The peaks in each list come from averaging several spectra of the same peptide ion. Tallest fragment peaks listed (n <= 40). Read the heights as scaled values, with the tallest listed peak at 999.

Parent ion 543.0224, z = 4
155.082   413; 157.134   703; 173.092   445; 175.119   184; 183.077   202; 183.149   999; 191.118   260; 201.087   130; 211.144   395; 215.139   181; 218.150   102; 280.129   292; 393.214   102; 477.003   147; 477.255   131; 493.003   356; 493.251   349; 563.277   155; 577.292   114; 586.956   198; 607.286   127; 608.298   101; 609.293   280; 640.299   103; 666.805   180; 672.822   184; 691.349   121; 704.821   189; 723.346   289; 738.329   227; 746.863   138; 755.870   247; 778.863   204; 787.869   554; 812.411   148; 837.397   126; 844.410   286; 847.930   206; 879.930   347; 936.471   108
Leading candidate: EAPLAIELDHDKVMNM[Oxidation]QAK 95%
Modified residues: oxidation on M16
Theoretical neutral mass: 2168.0606 Da
Matched intensity: 74%
Backbone bonds with an ion: 12 of 18
Source protein: Large ribosomal subunit protein bL25 (rplY, P68919)
Protein's organism: Escherichia coli
Stretches of unproven order: E1-A2, H10-K12, N15-Q17, A18-K19
Explained peaks:
a2: 173.092
b2-H2O: 183.077
internal PL-CO: 183.149
b2: 201.087
internal PL: 211.144
y2: 218.150
b3-H2O: 280.129
b4-H2O: 393.214
y17⁴⁺: 493.003
y17⁴⁺ isotope: 493.251
y14³⁺: 563.277
y10-CH4SO²⁺: 577.292
y15³⁺: 586.956
y5: 607.286
y5 isotope: 608.298
y10²⁺: 609.293
y11²⁺: 666.805
y12-CH4SO²⁺: 691.349
y12²⁺: 723.346
y6: 738.329
y13-CH4SO²⁺: 755.870
y13-H2O²⁺: 778.863
y13²⁺: 787.869
y14-CH4SO²⁺: 812.411
y7: 837.397
y14²⁺: 844.410
y15-CH4SO²⁺: 847.930
y15²⁺: 879.930
y16²⁺: 936.471

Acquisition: Sample species: Escherichia coli. Fragmentation = HCD.